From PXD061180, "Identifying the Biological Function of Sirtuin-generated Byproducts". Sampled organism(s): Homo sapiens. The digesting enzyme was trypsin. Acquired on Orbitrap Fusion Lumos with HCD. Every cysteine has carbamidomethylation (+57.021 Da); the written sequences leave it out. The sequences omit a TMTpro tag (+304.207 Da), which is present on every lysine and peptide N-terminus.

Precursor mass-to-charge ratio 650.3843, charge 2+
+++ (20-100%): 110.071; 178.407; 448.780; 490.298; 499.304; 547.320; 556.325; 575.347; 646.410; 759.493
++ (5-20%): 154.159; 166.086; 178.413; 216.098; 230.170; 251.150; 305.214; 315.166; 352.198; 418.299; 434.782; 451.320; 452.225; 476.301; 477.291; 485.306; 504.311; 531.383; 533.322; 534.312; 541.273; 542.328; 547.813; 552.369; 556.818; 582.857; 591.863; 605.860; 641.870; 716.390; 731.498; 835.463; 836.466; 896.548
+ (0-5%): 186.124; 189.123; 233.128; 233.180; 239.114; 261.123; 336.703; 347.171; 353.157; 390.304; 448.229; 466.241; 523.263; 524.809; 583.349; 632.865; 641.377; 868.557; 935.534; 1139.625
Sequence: LIDLHTNVA (prob. 0.99)
Monoisotopic mass: 1298.7519 Da | Mass error: +1.7 ppm | Explained intensity: 62% | Backbone bonds with an ion: 8 of 8 | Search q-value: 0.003 | From protein: Sec1 family domain-containing protein 1 (SCFD1, Q8WVM8) | Species: Homo sapiens | Measured neutral mass: 1298.754 Da
Assignments:
- 110.071: imm(H)
- 189.123: y(2)
- 216.098: TN internal
- 239.114: HT internal
- 251.150: LH internal
- 305.214: tag ion
- 315.166: TNV internal
- 352.198: LHT internal
- 353.157: HTN internal
- 390.304: a(1)
- 418.299: b(1)
- 448.780: b(5)^2+
- 452.225: HTNV internal
- 466.241: LHTN internal
- 490.298: b(6)-H2O^2+
- 499.304: b(6)^2+
- 523.263: y(5)-H2O
- 531.383: b(2)
- 541.273: y(5)
- 547.320: b(7)-H2O^2+
- 547.813: b(7)-NH3^2+
- 556.325: b(7)^2+
- 605.860: b(8)^2+
- 641.377: parent-H2O^2+
- 641.870: parent-NH3^2+
- 646.410: b(3)
- 731.498: a(4)
- 759.493: b(4)
- 868.557: a(5)
- 896.548: b(5)